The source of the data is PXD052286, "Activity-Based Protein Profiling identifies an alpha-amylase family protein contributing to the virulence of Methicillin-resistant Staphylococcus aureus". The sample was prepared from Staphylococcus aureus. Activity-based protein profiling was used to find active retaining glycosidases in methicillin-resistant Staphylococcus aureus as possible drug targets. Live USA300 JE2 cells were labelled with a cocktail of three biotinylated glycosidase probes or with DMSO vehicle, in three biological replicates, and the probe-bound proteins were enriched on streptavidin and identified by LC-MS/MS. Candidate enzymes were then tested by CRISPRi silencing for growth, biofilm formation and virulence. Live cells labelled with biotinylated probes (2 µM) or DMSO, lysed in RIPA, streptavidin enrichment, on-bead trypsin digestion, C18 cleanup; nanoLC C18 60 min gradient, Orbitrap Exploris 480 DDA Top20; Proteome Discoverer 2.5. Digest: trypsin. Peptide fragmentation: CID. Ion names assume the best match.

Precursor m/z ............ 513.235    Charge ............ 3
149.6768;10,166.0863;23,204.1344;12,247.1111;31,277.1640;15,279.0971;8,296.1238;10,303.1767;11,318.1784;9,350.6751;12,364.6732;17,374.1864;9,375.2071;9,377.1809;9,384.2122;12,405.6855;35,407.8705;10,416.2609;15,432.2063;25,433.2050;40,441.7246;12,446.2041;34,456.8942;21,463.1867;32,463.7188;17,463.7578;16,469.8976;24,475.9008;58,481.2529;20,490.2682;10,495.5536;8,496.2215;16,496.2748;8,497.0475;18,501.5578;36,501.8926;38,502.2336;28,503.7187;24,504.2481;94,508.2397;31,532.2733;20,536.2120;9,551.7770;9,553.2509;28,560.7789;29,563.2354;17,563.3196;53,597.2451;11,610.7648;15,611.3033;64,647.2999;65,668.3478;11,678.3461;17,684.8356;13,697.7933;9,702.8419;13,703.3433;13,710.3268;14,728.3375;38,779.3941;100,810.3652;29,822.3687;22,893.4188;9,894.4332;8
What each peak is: y3 +GNK at 318.1784 | y4 +D at 433.2050 | y5 +V at 532.2733 | y6 +D at 647.2999 | y7 +Y at 810.3652 | y7^2 at 405.6855 | b7 at 728.3375 | b7^2 at 364.6732 | b8^2 +Y at 446.2041 | b9^2 +D at 503.7187 | b10^2 +V at 553.2509 | b11^2 +D at 610.7648 | b6-H2O at 597.2451 | b7-H2O at 710.3268
Proposed sequence: EGHGAYLYDVDGNK
Estimated confidence: highly likely, 90%
Mods: none; Molecular formula: C67H96N18O24; Intensity explained: 25%; Cleavages seen: 5 of 13; Protein: Glutamate-1-semialdehyde 2,1-aminomutase 2 (hemL2, Q99T15); Residues: 41-54; Taxon: Staphylococcus aureus; Neutral mass: 1536.683 Da